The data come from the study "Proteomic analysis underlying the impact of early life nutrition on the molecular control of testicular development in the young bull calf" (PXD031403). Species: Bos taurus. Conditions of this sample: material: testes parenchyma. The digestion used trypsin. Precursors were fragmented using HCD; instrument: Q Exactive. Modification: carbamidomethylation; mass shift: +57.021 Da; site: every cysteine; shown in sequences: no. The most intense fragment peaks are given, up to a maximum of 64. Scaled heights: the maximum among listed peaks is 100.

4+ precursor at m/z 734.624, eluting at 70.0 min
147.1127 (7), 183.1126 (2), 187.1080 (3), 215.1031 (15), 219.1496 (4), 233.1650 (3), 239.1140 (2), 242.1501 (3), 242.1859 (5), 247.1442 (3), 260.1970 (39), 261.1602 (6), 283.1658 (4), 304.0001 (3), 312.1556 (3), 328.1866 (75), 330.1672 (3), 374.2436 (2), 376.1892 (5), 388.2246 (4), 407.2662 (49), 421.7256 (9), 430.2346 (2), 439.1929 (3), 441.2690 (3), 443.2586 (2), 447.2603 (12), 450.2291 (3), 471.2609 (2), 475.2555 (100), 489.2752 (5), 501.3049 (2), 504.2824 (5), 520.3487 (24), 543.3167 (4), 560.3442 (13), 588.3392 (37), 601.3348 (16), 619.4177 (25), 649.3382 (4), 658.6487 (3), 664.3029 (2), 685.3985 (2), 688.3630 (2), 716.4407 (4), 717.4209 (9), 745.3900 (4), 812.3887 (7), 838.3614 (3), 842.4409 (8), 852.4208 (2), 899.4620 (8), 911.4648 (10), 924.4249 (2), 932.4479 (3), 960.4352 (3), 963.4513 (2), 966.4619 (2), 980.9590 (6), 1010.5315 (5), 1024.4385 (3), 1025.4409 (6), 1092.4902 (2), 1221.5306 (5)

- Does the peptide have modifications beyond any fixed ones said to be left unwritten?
  Negative.

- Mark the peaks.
  y1 147.11, y4 504.28, y5 601.33, y6 688.36, y7 745.39, y8 842.44, y8++ 421.73, y9 899.46, y9++ 450.23, b2 239.11, b4 439.19, b6 649.34, b7 812.39, b8 911.46, b9 1010.53

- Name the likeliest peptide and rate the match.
  HTEAPLYVVDKPVLEESEGPGSPPPYK
Match confidence: 99%
Alternatives: none found

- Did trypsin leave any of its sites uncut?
  It has none.

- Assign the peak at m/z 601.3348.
  m/z 601.3348: y5, the last 5 residues (PPPYK), charge 1+.